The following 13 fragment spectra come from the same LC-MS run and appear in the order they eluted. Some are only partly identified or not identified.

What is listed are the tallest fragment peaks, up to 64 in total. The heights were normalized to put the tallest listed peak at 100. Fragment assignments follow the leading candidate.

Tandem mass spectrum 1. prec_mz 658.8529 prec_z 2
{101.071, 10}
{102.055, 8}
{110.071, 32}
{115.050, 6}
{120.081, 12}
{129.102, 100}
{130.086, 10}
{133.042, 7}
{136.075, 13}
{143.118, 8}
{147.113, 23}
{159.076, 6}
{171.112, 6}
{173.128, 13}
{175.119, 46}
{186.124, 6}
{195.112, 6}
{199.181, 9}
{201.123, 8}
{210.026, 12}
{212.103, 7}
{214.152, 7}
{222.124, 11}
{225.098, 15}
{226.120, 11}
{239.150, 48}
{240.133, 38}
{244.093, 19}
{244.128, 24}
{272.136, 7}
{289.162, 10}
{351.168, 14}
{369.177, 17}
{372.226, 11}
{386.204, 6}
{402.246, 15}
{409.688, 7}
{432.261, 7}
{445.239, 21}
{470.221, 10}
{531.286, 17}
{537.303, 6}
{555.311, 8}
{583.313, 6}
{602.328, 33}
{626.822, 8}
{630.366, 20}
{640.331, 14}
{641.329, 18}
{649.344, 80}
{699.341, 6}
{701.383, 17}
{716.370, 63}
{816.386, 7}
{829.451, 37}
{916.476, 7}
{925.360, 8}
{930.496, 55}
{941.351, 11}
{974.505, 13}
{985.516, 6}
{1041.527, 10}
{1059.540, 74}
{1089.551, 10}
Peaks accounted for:
  175.119 y1
  289.162 y2
  402.246 y3
  531.286 y4
  602.328 y5
  716.370 y6
  829.451 y7
  930.496 y8
  1059.540 y9
  386.204 b3
  272.136 y2-NH3
  699.341 y6-NH3
  1041.527 y9-H2O
  239.150 b2-H2O
  240.133 b2-NH3
  369.177 b3-NH3
  470.221 b4-NH3
  583.313 b5-NH3
  101.071 a1
  649.344 parent-H2O²⁺
  102.055 immonium E
Interpretation: QKETLNAELNR with an M+1 precursor (confidence 99%)
Theoretical neutral mass: 1314.6892 Da; Matched intensity: 50%; Precursor neutral mass: 1315.691 Da (M+1 peak)

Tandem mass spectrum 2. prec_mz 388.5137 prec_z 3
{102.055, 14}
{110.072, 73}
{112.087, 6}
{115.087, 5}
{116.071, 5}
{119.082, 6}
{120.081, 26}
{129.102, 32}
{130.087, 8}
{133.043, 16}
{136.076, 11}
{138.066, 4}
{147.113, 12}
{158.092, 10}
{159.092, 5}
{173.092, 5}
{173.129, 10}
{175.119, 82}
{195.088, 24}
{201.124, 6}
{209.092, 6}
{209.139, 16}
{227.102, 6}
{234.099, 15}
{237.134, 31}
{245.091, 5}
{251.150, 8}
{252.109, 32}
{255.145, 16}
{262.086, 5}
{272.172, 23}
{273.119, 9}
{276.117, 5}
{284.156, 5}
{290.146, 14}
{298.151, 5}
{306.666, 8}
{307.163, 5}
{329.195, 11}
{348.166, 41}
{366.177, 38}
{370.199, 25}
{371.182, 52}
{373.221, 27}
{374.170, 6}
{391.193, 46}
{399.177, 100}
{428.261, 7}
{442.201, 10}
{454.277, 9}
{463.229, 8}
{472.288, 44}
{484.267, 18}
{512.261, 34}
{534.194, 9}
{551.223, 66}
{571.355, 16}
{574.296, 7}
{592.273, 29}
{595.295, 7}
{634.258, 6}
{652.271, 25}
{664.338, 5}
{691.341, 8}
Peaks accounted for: nothing assigned
Interpretation: no reliable match
Precursor neutral mass: 1162.519 Da

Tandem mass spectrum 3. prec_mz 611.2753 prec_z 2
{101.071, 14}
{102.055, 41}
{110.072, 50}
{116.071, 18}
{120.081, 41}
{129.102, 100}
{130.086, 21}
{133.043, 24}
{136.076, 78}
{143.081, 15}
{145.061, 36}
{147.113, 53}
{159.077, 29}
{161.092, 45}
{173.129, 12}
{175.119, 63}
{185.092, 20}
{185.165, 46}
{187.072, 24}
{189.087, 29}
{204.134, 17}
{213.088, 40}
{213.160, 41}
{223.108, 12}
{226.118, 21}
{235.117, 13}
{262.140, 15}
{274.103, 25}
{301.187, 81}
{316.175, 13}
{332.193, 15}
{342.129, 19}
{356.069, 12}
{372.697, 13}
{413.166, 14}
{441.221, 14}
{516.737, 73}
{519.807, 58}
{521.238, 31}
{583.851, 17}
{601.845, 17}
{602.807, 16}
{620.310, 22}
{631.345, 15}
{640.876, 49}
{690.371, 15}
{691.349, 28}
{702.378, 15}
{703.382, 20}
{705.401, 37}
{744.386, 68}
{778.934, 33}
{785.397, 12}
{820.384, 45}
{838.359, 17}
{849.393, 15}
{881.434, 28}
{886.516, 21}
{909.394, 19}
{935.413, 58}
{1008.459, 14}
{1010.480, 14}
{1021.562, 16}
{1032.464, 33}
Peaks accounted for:
  147.113 y1
  262.140 y2
  521.238 y4
  620.310 y5
  691.349 y6
  820.384 y7
  935.413 y8
  1032.464 y9
  516.737 y9²⁺
  189.087 b2
  129.102 y1-H2O
  130.086 y1-NH3
  161.092 a2
  342.129 internal PDE
  413.166 internal PDEA
  102.055 immonium E
  133.043 immonium C(cam)
Interpretation: TSPDEAVC(cam)VDK with an M+1 precursor (confidence 99%)
Theoretical neutral mass: 1219.5391 Da; Matched intensity: 34%; Precursor neutral mass: 1220.536 Da (M+1 peak)

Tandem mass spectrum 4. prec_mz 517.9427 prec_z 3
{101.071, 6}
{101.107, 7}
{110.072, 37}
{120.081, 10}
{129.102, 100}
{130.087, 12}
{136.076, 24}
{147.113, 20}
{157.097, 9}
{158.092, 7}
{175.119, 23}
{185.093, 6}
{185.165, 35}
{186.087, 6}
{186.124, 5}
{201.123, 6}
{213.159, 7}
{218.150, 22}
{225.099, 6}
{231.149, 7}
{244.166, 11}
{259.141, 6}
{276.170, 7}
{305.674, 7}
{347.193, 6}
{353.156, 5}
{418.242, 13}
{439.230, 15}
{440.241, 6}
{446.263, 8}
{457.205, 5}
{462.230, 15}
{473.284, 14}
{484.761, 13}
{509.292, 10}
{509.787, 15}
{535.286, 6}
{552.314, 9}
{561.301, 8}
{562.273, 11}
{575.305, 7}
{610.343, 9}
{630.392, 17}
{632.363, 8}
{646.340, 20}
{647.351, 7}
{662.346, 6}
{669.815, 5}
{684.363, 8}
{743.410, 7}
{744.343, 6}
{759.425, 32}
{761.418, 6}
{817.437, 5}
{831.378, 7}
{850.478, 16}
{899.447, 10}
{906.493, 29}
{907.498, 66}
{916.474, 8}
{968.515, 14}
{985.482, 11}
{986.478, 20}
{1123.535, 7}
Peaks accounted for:
  175.119 y1
  276.170 y2
  439.230 y3
  552.314 y4
  986.478 y8
  1123.535 y9
  562.273 y9²⁺
  669.815 y11²⁺
  213.159 b2
  158.092 y1-NH3
  259.141 y2-NH3
  535.286 y4-NH3
  185.165 a2
  101.107 immonium K
  110.072 immonium H
  136.076 immonium Y
Interpretation: LVSKHSSQ(deam)MIYTR with an M+1 precursor (confidence 45%); LVSKHSSQMIYTR with an M+2 precursor (confidence 40%)
Precursor neutral mass: 1550.806 Da (M+1 peak)

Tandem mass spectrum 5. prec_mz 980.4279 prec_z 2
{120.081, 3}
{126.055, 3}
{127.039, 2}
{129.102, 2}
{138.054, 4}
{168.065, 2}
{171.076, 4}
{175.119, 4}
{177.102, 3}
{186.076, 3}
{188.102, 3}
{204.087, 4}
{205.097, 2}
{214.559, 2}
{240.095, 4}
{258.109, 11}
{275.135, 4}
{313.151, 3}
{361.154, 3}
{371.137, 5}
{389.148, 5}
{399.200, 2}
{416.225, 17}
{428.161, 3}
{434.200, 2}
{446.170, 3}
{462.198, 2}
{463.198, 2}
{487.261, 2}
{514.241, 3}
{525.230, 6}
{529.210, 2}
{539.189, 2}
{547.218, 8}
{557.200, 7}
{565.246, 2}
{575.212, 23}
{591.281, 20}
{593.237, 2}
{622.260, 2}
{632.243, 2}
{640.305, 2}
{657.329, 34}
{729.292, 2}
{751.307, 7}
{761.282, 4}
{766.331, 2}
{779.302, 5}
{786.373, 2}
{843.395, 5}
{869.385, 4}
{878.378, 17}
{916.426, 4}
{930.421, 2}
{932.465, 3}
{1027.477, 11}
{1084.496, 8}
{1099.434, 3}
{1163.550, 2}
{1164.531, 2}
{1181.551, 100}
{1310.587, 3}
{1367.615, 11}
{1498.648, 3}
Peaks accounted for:
  175.119 y1
  416.225 y4
  487.261 y5
  657.329 y7
  786.373 y8
  843.395 y9
  930.421 y10
  1027.477 y11
  514.241 y11²⁺
  1084.496 y12
  1181.551 y13
  591.281 y13²⁺
  1310.587 y14
  1367.615 y15
  1498.648 y16
  878.378 y19²⁺
  205.097 b2
  462.198 b5
  593.237 b6
  779.302 b8
  399.200 y4-NH3
  640.305 y7-NH3
  1163.550 y13-H2O
  1164.531 y13-NH3
  869.385 y19-H2O²⁺
  632.243 b7-H2O
  761.282 b8-H2O
  1099.434 b12-H2O
  177.102 a2
  434.200 a5
  565.246 a6
  751.307 a8
  171.076 internal P(ox)G
  240.095 internal P(ox)GS-H2O
  258.109 internal P(ox)GS
  313.151 internal AP(ox)GA
  389.148 internal P(ox)GSM
  446.170 internal P(ox)GSMG
  525.230 internal PGPSGE
  575.212 internal P(ox)GSMGE
  120.081 immonium F
Interpretation: GFP(ox)GSMGEPGPSGEP(ox)GAP(ox)GAR (confidence 70%)
Precursor neutral mass: 1958.841 Da

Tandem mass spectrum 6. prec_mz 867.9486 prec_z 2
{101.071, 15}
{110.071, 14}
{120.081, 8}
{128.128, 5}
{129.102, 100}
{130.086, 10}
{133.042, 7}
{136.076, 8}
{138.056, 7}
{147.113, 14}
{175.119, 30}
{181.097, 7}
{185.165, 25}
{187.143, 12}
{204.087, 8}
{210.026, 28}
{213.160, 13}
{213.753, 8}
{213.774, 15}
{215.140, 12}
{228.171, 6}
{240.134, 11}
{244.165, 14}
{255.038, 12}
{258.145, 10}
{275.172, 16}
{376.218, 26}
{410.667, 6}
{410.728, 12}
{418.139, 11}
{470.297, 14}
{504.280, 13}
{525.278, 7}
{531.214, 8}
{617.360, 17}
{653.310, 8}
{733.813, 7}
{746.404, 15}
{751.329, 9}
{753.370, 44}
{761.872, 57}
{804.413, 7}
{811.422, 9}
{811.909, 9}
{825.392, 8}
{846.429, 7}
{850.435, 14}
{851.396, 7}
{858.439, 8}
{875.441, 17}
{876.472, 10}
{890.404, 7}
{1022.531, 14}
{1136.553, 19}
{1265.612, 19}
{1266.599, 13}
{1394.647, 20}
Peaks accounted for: nothing assigned
Interpretation: no reliable match
Precursor neutral mass: 1733.883 Da

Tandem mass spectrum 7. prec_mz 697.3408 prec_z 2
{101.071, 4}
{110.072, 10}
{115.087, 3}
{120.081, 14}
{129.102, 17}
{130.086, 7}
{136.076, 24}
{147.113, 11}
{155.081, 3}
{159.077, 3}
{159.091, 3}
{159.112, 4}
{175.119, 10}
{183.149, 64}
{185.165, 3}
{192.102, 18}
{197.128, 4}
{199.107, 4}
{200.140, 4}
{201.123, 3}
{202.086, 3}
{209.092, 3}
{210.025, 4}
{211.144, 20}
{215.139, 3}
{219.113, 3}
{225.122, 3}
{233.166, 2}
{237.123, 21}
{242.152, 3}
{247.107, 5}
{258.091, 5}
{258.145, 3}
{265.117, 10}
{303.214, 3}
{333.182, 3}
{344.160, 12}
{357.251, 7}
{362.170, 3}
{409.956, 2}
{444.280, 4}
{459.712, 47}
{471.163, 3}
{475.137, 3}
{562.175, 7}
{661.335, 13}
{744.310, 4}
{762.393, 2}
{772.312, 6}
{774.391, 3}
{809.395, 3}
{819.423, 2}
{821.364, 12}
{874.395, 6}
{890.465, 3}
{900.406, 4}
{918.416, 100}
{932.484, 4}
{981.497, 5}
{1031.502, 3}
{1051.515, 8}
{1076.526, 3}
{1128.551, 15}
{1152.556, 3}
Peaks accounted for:
  147.113 y1
  357.251 y3
  444.280 y4
  661.335 y6
  821.364 y7
  918.416 y8
  459.712 y8²⁺
  1031.502 y9
  1128.551 y10
  265.117 b2
  362.170 b3
  129.102 y1-H2O
  130.086 y1-NH3
  900.406 y8-H2O
  247.107 b2-H2O
  344.160 b3-H2O
  237.123 a2
  183.149 internal PI-CO
  199.107 internal TP
  211.144 internal PI
  258.091 internal PC(cam)
  562.175 internal PC(cam)GC(cam)S
  136.076 immonium Y
Interpretation: YTPIPC(cam)GC(cam)SPLK with an M+1 precursor (confidence 99%)
Theoretical neutral mass: 1391.6577 Da; Matched intensity: 70%; Precursor neutral mass: 1392.667 Da (M+1 peak)

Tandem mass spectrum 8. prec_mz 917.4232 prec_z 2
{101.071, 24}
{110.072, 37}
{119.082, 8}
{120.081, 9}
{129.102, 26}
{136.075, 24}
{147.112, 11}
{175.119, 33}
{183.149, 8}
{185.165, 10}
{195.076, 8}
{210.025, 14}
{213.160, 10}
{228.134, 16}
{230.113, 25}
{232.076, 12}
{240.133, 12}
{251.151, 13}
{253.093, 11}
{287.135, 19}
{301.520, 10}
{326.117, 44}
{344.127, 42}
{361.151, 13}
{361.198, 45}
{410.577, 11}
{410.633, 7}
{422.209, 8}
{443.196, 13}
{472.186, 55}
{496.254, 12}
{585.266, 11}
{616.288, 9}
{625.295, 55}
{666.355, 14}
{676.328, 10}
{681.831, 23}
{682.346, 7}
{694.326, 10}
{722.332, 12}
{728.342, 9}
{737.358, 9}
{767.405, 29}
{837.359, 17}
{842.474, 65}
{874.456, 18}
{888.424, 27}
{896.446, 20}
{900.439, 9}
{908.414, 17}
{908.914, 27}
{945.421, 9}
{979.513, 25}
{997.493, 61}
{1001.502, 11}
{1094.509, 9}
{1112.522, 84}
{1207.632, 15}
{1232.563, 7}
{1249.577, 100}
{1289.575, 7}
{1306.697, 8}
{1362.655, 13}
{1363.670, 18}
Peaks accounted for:
  175.119 y1
  496.254 y4
  666.355 y6
  767.405 y7
  896.446 y8
  997.493 y9
  1112.522 y10
  1249.577 y11
  625.295 y11²⁺
  1362.655 y12
  681.831 y12²⁺
  344.127 b3
  472.186 b4
  585.266 b5
  722.332 b6
  837.359 b7
  1094.509 y10-H2O
  1232.563 y11-NH3
  616.288 y11-H2O²⁺
  737.358 y13-NH3²⁺
  326.117 b3-H2O
  908.414 parent-H2O²⁺
  908.914 parent-NH3²⁺
  228.134 internal VQ
  251.151 internal LH
  253.093 internal HD
  101.071 immonium Q
  110.072 immonium H
  136.075 immonium Y
  1363.670 y12 13C
Interpretation: C(pyrocam)TVQLHDTETGLSAYR (confidence 70%)
Precursor neutral mass: 1832.832 Da

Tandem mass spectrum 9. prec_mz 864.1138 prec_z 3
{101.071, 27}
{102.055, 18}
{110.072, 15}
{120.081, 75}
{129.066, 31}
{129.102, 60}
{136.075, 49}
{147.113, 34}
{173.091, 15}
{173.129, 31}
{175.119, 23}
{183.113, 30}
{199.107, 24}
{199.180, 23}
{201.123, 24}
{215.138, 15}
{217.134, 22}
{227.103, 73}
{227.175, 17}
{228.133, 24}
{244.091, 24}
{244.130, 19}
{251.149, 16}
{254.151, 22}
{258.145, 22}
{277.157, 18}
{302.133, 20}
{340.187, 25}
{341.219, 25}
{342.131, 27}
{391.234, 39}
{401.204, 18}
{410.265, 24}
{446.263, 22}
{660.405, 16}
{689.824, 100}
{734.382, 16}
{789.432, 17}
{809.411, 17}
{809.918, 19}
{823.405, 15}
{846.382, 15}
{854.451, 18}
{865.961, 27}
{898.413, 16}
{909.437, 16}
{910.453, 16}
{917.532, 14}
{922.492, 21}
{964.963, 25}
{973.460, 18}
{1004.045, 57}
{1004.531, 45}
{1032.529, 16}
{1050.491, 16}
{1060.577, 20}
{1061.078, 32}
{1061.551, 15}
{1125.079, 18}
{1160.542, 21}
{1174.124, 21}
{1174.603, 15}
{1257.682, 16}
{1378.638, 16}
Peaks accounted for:
  147.113 y1
  446.263 y4
  660.405 y6
  789.432 y7
  917.532 y8
  809.411 y14²⁺
  865.961 y15²⁺
  922.492 y16²⁺
  1004.045 y17²⁺
  1060.577 y18²⁺
  1125.079 y19²⁺
  129.066 b2
  244.091 b3
  129.102 y1-H2O
  258.145 y2-H2O
  101.071 a2
  340.187 internal PEI
  342.131 internal DPE
  401.204 internal ETLG
  102.055 immonium E
  136.075 immonium Y
  809.918 y14²⁺ 13C
  1061.078 y18²⁺ 13C
Interpretation: GADPEIYLLDEDKNVKETLGIEK with an M+1 precursor (confidence 99%)
Theoretical neutral mass: 2588.3221 Da; Matched intensity: 37%; Precursor neutral mass: 2589.320 Da (M+1 peak)

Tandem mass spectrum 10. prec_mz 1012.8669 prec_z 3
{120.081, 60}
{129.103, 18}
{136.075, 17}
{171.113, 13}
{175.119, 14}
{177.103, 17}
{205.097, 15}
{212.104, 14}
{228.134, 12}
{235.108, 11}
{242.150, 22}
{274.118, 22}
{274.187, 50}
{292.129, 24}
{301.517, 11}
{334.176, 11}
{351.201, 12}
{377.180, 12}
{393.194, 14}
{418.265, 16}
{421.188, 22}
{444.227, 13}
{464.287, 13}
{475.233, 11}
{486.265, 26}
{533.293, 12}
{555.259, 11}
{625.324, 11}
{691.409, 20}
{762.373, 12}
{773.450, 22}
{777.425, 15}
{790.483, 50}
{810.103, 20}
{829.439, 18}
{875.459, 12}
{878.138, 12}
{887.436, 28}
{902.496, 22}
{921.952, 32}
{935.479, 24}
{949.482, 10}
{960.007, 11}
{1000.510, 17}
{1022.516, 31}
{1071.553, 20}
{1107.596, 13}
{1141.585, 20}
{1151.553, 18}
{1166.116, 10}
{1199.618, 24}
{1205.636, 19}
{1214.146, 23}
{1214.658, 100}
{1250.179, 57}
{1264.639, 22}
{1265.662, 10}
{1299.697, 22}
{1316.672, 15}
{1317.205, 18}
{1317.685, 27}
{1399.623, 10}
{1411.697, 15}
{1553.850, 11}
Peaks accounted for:
  418.265 y4
  773.450 y7
  1553.850 y14
  777.425 y14²⁺
  902.496 y16²⁺
  960.007 y17²⁺
  1166.116 y21²⁺
  1214.658 y22²⁺
  1250.179 y23²⁺
  1299.697 y24²⁺
  205.097 b2
  292.129 b3
  129.103 y1-H2O
  1205.636 y22-H2O²⁺
  274.118 b3-H2O
  421.188 b4-H2O
  177.103 a2
  334.176 internal SFV
  625.324 internal PALLDD
  120.081 immonium F
Interpretation: GFSFVAPALLDDHLPSRN(deam)PLDNQISLAK (confidence 75%)
Precursor neutral mass: 3035.579 Da

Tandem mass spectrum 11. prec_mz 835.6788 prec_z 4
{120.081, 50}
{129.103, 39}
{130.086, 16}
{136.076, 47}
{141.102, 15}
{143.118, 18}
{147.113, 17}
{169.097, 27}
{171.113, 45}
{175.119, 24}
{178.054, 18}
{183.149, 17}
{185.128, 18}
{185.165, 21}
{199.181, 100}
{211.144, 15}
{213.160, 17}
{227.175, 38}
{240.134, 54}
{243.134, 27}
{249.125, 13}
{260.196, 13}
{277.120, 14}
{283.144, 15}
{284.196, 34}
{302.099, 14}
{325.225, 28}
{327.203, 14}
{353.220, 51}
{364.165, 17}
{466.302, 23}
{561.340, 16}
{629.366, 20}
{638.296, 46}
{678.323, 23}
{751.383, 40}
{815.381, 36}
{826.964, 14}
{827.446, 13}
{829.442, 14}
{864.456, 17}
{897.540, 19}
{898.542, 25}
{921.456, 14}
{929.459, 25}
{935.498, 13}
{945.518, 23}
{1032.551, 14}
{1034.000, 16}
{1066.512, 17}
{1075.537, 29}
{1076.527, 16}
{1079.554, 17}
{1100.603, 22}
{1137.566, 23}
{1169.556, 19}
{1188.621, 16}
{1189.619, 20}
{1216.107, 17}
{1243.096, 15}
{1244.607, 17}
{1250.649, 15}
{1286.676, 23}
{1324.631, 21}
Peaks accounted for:
  147.113 y1
  638.296 y6
  751.383 y7
  864.456 y8
  935.498 y9
  1137.566 y11
  1250.649 y12
  1169.556 y21²⁺
  1243.096 y22²⁺
  1324.631 y23²⁺
  227.175 b2
  466.302 b5
  129.103 y1-H2O
  130.086 y1-NH3
  199.181 a2
  240.134 internal PAA
  353.220 internal IPAA
  629.366 internal PAALIY
  120.081 immonium F
  136.076 immonium Y
Interpretation: LIPAALIYFGSED(me)QKEHYLSDALLSETSSK (confidence 15%); LIPAALIYFGSEDQKE(me)HYLSDALLSETSSK (confidence 10%); LIPAALIYFGSE(me)DQKEHYLSDALLSETSSK (confidence 10%)
Precursor neutral mass: 3338.686 Da

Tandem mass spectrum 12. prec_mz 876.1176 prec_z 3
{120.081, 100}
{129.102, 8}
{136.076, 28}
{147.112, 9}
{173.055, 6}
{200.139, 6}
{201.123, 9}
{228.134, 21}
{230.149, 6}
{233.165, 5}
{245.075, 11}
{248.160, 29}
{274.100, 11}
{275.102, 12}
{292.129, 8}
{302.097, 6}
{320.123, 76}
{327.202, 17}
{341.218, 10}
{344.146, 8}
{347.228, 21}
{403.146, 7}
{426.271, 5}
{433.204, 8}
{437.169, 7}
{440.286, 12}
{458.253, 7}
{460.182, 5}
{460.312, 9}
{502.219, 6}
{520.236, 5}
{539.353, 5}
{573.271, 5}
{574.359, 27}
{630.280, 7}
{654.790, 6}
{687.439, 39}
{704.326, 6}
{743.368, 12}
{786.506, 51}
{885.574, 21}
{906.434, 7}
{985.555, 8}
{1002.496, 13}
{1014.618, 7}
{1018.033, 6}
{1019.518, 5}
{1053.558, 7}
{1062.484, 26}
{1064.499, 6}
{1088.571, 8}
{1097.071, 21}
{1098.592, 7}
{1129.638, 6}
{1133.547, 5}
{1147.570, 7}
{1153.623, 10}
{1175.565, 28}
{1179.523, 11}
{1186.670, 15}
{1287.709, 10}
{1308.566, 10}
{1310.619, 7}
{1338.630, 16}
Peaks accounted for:
  147.112 y1
  248.160 y2
  347.228 y3
  460.312 y4
  574.359 y5
  687.439 y6
  786.506 y7
  885.574 y8
  1014.618 y9
  1129.638 y10
  1186.670 y11
  1287.709 y12
  1018.033 y18²⁺
  1053.558 y19²⁺
  1097.071 y20²⁺
  1153.623 y21²⁺
  173.055 b2
  320.123 b3
  433.204 b4
  520.236 b5
  1062.484 b10
  1175.565 b11
  1338.630 b12
  129.102 y1-H2O
  230.149 y2-H2O
  573.271 b6-H2O
  292.129 a3
  1147.570 a11
  200.139 internal IN-CO
  201.123 internal IS
  228.134 internal IN
  245.075 internal DE
  302.097 internal GDE
  327.202 internal VIN
  341.218 internal INI
  344.146 internal DEV
  403.146 internal TGDE
  426.271 internal VVIN
  437.169 internal YTGD
  440.286 internal VINI
  120.081 immonium F
  136.076 immonium Y
Interpretation: DGFISAAERDIYTGDEVVINIVTK with an M+1 precursor (confidence 99%)
Theoretical neutral mass: 2624.3334 Da; Matched intensity: 81%; Precursor neutral mass: 2625.331 Da (M+1 peak)

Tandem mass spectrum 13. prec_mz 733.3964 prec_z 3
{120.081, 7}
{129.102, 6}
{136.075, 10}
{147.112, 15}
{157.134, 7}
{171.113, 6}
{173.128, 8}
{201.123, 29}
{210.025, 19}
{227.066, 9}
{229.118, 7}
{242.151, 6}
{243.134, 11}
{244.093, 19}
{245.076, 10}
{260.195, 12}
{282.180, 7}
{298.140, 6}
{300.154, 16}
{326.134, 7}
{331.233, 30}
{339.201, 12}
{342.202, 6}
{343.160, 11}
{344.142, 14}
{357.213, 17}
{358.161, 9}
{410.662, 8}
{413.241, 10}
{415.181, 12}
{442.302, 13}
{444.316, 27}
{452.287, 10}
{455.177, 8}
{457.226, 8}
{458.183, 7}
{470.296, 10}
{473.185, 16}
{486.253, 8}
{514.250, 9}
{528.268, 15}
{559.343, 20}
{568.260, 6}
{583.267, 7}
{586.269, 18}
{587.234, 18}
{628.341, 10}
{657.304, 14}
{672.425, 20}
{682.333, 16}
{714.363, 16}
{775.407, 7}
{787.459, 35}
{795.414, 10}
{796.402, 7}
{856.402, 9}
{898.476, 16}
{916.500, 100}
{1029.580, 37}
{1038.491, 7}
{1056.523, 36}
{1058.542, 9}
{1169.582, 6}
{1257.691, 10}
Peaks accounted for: nothing assigned
Interpretation: not identified
Precursor neutral mass: 2197.167 Da

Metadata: The analysed material came from Dreissena rostriformis bugensis. Quagga mussels (Dreissena bugensis) were exposed for nine days to microplastic particles of polyamide, polyethylene terephthalate, polystyrene or polylactic acid, or to ground mussel shell as a natural particle control. Behaviour, antioxidant enzyme activity and the digestive gland proteome were compared between exposure groups. The protease used was trypsin. The spectra were recorded on Q Exactive HF-X.